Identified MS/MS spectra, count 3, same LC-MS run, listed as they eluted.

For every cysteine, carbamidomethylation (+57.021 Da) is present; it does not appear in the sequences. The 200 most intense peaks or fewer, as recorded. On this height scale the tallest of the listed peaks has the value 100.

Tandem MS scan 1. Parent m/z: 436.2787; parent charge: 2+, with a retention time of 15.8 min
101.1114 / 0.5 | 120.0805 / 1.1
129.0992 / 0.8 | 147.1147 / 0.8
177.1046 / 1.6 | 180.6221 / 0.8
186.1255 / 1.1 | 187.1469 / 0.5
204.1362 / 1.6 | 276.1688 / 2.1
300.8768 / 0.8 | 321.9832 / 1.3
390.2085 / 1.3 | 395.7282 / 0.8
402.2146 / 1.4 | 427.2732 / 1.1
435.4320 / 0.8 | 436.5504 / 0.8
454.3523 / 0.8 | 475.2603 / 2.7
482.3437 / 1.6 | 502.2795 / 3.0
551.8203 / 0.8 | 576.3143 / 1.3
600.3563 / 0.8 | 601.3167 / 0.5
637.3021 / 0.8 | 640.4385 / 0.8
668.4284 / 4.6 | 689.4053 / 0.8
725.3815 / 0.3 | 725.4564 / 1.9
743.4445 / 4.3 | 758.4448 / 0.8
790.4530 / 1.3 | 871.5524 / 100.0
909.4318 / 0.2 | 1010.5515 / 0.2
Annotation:
147.1147 y1
186.1255 y2-H2O
204.1362 y2
390.2085 y3
427.2732 prec-H2O 2+
454.3523 a4
482.3437 b4
668.4284 b5
725.4564 b6
871.5524 prec
Peptide candidates:
* IRVIWGK	highly likely, 90%
Modified residues: none
Molecular formula: C42H70N12O8
Matched intensity: 78%
Backbone bonds with an ion: 3 of 6
Precursor neutral mass: 870.543 Da
Residues whose order the peaks leave open: I1-I4

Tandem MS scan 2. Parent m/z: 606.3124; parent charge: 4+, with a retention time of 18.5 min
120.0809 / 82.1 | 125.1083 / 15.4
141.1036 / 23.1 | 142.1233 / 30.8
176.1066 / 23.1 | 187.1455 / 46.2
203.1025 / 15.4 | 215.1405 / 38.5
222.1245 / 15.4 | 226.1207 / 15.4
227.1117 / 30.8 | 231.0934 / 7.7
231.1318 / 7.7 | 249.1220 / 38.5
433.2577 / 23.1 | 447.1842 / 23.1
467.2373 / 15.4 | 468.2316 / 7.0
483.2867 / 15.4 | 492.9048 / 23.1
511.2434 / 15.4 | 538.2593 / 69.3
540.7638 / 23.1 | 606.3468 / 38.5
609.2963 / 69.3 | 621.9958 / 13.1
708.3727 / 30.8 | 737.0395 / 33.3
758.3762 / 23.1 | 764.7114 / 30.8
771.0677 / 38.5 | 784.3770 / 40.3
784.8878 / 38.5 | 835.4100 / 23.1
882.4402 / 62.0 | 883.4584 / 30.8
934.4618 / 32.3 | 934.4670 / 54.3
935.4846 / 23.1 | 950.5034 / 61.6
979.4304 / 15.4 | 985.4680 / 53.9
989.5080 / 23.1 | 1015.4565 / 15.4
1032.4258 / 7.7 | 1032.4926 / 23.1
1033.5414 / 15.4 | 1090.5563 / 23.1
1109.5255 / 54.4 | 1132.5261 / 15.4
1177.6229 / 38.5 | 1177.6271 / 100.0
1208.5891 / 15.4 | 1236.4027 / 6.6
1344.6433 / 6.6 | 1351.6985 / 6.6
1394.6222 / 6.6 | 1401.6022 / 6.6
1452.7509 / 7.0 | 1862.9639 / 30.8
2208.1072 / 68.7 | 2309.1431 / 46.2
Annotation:
120.0809 immonium F
187.1455 a2
215.1405 b2
883.4584 y15 2+
989.5080 y17 2+
1177.6229 y10
1452.7509 y12
1862.9639 y16
2208.1072 y19
2309.1431 y20
Peptide candidates:
* ITTEDPAKNFQPDTGKIEVYR	highly likely, 90%
Modified residues: none
Molecular formula: C107H168N28O36
Matched intensity: 22%
Backbone bonds with an ion: 7 of 20
Precursor neutral mass: 2421.220 Da
Residues whose order the peaks leave open: T3-E4, A7-N9, F10-Q11, P12-R21
Likely interfering peptide: FTGEYKGVPEVAAEYR (3+, m/z 605.97): b2 249.1220, y4 538.2593, y5 609.2963, y6 708.3727, b8 882.4402, y8 934.4670, y10 1090.5563

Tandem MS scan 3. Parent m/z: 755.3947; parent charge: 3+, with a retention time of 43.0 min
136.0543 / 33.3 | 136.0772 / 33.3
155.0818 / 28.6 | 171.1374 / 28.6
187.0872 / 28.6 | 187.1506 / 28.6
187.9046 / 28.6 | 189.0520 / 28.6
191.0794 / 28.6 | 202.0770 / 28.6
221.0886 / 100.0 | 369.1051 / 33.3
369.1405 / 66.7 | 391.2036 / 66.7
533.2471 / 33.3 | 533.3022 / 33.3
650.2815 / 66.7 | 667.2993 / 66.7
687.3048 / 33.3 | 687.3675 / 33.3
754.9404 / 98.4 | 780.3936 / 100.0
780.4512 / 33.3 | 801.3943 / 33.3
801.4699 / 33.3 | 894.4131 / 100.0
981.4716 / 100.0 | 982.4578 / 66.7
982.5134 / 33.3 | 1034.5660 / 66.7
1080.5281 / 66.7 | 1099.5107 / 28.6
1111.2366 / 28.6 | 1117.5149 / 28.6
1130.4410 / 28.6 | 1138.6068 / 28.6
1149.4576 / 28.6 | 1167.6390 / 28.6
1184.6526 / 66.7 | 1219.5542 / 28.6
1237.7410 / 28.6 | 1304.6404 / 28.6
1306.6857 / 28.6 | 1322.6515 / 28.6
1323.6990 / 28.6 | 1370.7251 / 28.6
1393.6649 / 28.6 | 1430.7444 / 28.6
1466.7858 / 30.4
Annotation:
136.0772 immonium Y
650.2815 y5-NH3
667.2993 y5
780.3936 y6
894.4131 y7
981.4716 y8
1080.5281 y9
1167.6390 b12-NH3
1184.6526 b12
1304.6404 y11-H2O
1322.6515 y11
1370.7251 b14
1466.7858 b15-H2O
Peptide candidates:
* AVTASQVTIAEIVSNLYEEAR	highly likely, 90%
Modified residues: none
Molecular formula: C98H162N26O35
Matched intensity: 35%
Backbone bonds with an ion: 6 of 20
Precursor neutral mass: 2263.162 Da
Residues whose order the peaks leave open: A1-A10, E11-I12, Y17-R21

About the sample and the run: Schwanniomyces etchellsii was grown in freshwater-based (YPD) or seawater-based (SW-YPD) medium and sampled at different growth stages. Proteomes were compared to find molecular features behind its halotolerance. The sample: organism: Schwanniomyces etchellsii; strain: CECT 11406; material: yeast cells. Digestion: trypsin. Data acquired on TripleTOF 6600+.